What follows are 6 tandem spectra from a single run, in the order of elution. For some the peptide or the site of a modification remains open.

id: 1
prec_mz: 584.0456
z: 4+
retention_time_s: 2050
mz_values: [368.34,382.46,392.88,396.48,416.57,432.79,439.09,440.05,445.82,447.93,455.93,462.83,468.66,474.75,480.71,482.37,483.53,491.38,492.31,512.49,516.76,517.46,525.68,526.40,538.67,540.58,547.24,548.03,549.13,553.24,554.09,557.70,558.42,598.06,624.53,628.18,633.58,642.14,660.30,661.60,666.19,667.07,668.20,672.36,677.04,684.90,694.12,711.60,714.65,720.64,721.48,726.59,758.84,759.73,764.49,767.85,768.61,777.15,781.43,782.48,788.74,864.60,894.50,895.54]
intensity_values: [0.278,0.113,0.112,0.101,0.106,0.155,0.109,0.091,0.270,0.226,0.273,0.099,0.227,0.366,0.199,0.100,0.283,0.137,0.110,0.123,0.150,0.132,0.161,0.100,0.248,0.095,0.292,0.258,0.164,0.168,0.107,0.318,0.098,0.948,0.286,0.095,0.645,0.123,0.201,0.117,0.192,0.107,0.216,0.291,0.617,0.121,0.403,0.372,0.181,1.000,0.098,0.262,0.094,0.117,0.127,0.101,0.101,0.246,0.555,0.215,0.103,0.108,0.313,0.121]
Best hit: [Formyl]-QYNHPILSSATQTPTHEKPR
Chance of being right: 70%
Ion assignments: b7++ = 447.93; y10++ = 598.06; y11++ = 633.58; y12++ = 677.04; b12++ = 684.90; y13++ or b19+++ = 720.64; y14++ = 777.15; b6 = 781.43; b6 M+1 = 782.48; y7 = 864.60; b7 = 894.50; b7 M+1 = 895.54

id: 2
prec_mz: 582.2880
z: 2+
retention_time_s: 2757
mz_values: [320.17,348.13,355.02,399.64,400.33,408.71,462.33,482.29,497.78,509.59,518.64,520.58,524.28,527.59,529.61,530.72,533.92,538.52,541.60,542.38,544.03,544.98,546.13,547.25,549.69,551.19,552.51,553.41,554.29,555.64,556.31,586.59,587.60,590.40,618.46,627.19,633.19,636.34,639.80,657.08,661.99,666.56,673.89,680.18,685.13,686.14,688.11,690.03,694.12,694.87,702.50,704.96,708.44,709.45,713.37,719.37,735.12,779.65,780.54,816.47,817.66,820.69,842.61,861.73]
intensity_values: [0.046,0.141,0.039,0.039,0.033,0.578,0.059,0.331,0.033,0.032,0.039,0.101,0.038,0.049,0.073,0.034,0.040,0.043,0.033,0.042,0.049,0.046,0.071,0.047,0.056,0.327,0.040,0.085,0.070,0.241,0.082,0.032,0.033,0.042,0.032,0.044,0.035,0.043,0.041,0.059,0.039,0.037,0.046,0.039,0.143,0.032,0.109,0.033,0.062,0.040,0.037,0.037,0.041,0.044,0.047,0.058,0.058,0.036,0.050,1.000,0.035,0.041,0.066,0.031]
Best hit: [Formyl]-TAFPEQSLSR
Chance of being right: 85%
PTMs: formylation on the N-terminus
Chemical formula: C50H78N14O18
Order not fixed by the main ion series: T1-A2, S7-R10
Ion assignments: a3 = 320.17; b3 = 348.13; y7++ = 408.71; y4 = 462.33; y8++ = 482.29; b5-H2O = 556.31; y5 = 590.40; b6-NH3 = 685.13; b6-NH3 M+1 = 686.14; y6 = 719.37; y7 = 816.47; y7 M+1 = 817.66

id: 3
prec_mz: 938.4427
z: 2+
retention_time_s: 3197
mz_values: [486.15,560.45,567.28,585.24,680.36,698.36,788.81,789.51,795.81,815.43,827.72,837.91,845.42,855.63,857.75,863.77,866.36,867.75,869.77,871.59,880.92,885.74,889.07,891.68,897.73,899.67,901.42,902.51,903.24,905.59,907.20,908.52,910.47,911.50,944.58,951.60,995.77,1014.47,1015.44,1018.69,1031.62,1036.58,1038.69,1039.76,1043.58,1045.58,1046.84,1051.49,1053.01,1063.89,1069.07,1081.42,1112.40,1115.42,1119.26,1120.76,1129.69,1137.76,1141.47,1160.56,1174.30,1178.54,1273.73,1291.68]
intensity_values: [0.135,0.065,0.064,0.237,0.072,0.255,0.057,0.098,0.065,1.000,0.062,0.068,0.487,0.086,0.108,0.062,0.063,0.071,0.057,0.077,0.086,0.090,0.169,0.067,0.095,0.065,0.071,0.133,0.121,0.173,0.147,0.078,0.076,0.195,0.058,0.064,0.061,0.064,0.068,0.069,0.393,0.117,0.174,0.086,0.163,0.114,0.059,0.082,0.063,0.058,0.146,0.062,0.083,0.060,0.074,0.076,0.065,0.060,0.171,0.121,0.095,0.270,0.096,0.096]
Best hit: [Formyl]-NSGAGAVLFSEPSAQEQR
Chance of being right: 85%
PTMs: formylation on the N-terminus
Chemical formula: C78H122N24O30
Species: Mus musculus
Order not fixed by the main ion series: N1-A6, P12-R18
Ion assignments: b6 = 486.15; b7-H2O = 567.28; b7 = 585.24; b8-H2O = 680.36; b8 = 698.36; y7 = 815.43; b9 = 845.42; y8 = 944.58; y9-NH3 = 1014.47; y9 = 1031.62; b11-H2O = 1043.58; b12-NH3 = 1141.47; y10-H2O = 1160.56; y10 = 1178.54; y11 = 1291.68

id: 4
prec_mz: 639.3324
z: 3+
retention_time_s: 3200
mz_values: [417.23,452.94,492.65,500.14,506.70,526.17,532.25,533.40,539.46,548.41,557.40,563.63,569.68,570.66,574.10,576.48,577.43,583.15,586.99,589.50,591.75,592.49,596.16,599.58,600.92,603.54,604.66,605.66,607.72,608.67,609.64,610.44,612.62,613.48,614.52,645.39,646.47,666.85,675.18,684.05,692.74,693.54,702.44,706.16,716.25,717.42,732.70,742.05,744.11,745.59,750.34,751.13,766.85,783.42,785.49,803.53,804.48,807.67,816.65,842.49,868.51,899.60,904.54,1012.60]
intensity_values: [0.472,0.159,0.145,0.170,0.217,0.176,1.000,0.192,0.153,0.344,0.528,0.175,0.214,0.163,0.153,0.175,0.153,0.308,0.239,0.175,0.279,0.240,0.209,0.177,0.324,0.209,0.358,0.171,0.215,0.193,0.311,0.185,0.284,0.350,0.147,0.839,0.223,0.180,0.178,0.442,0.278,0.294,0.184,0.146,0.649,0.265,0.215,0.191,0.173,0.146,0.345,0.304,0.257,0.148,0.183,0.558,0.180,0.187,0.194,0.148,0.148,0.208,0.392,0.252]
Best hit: GGSLKGD[Carbamidomethyl]IGGLTSALDNQR
Chance of being right: 35%
Alternative assignments: GGSLK[Carbamidomethyl]GDIGGLTSALDNQR (confidence 20%); [Carbamidomethyl]-GGSLKGDIGGLTSALDNQR (confidence 10%)
The fragments leave the site open.
Ion assignments (first sequence): y3 = 417.23; y8++ = 452.94; y4 = 532.25; y4 M+1 = 533.40; b12++ = 557.40; b13++ = 600.92; y5 = 645.39; y5 M+1 = 646.47; b15-H2O++ = 684.05; b16++ = 750.34; b8 = 785.49; y7 = 803.53; y7 M+1 = 804.48; b17++ = 807.67; b9 = 842.49; b10 = 899.60; y8 = 904.54; b11 = 1012.60

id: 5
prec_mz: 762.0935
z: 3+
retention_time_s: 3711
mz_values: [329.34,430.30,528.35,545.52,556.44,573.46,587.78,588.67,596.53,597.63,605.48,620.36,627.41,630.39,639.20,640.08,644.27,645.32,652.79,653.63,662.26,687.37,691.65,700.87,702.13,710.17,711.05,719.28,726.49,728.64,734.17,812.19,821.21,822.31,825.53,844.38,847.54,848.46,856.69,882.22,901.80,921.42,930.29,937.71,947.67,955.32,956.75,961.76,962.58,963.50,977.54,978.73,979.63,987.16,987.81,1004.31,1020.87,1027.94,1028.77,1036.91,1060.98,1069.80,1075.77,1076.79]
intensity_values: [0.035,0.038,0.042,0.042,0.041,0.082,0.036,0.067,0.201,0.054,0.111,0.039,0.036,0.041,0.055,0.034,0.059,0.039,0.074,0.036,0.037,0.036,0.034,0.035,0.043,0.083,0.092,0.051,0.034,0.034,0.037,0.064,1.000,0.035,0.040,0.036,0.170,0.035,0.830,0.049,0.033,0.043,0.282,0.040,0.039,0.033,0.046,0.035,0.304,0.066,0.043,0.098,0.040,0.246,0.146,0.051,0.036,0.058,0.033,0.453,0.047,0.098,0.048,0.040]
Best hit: VIVNFAPTIQEIK[Carbamidomethyl]SGTVTPGR
Chance of being right: 40%
Alternative assignments: VIVNFAPTIQE[Carbamidomethyl]IKSGTVTPGR (confidence 30%)
The fragments leave the site open.
Ion assignments (first sequence): y3 = 329.34; y4 = 430.30; b5 = 573.46; y6 = 630.39; b6 = 644.27; y7 = 687.37; y15++ = 821.21; y16-H2O++ = 847.54; y16++ = 856.69; y17++ = 930.29; b18++ = 978.73; y18++ = 987.16; y19++ = 1036.91

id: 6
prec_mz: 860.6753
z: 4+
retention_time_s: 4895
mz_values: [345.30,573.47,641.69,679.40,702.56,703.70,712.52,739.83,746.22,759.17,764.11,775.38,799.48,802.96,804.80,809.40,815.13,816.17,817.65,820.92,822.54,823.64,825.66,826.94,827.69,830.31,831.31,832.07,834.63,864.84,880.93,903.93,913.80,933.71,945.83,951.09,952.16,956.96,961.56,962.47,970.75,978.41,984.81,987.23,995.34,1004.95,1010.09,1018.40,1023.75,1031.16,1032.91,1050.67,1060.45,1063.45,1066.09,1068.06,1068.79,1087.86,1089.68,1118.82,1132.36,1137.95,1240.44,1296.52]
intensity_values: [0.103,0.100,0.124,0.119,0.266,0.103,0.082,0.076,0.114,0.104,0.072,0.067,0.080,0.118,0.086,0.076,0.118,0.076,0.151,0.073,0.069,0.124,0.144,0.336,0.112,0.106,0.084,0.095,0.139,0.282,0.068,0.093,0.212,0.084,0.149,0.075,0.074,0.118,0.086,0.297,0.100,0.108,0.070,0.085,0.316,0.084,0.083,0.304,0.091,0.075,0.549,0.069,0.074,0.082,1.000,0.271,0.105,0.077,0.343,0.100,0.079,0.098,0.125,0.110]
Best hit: [Formyl]-LHDSISEEGHHYLIFDLVTGGELFEDIVAR
Chance of being right: 30%
Ion assignments: y3 = 345.30; y5 = 573.47; y6 = 702.56; y6 M+1 = 703.70; y15++ = 817.65; b22+++ = 826.94; b14++ = 830.31; y22+++ = 834.63; b15++ = 903.93; b16++ = 961.56; y8 = 962.47; b9-H2O = 978.41; b17++ = 1018.40; b27+++ = 1032.91; b29+++ = 1089.68; b23++ = 1296.52

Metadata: The study covers Mus musculus and Rattus norvegicus. Multi-epitope affinity purifications with many antibodies against synaptic proteins, using solubilized mouse brain membranes, were analysed by label-free MS to map trans-synaptic protein networks; IgG and target-knockout APs serve as negative controls. Knockdown of the tetraspanin T178B in cultured neurons tested its role in the Neurexin-T178-PTPR core module. Sample conditions: material: brain membrane fraction; treatment: affinity purification with anti-RTN4R; method: Orbitrap Elite, CID top10. Digest: trypsin. Fragment tolerance: 0.5 m/z.